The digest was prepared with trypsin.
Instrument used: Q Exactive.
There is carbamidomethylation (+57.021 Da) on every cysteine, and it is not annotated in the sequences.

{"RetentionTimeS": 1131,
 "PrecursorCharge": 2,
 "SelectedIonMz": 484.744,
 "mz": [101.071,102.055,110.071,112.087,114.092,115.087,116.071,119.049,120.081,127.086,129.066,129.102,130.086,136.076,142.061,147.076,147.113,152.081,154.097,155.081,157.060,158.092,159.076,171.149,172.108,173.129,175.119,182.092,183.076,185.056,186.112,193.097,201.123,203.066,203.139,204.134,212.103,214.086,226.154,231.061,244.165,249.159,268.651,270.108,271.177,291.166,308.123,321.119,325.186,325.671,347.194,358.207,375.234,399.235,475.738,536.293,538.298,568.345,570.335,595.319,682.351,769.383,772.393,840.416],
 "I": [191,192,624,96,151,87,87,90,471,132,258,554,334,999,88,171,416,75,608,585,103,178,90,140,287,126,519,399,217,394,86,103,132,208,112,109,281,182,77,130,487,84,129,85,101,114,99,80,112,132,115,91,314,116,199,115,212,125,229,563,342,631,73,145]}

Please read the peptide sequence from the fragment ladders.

The uncharged mass of the precursor at m/z 484.744 (2+) is 967.473 Da.

The y ladder begins at 19.018 (water plus a proton) and is read from the C-terminus:
y1 175.119: +156.101 = R
y3 375.234: +200.115 = tentatively L/I + S, or T + V, order unknown
y4 538.298: +163.064 = Y
y5 595.319: +57.021 = G
y6 682.351: +87.032 = S
y7 769.383: +87.032 = S
y8 840.416: +71.033 = A
From the end of the y ladder to the whole peptide (MH+): 128.06 = Q

Sequence with mass gaps: QASSGY[200.115]R.

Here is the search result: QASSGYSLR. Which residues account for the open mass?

- SL: calculated 200.116, observed 200.115
Total: 967.472 Da calculated, 967.473 Da from the precursor.

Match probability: 99%
What each peak is:
| m/z | ion |
|---|---|
| 175.119 | y1 |
| 375.234 | y3 |
| 538.298 | y4 |
| 595.319 | y5 |
| 682.351 | y6 |
| 769.383 | y7 |
| 840.416 | y8 |
| 158.092 | y1-NH3 |
| 271.177 | y2-NH3 |
| 358.207 | y3-NH3 |
| 182.092 | b2-H2O |
| 183.076 | b2-NH3 |
| 270.108 | b3-NH3 |
| 101.071 | a1 |
| 172.108 | a2 |
| 475.738 | precursor-H2O^2 |
| 308.123 | int(SGY) |
| 112.087 | imm. R-NH3 |
| 136.076 | imm. Y |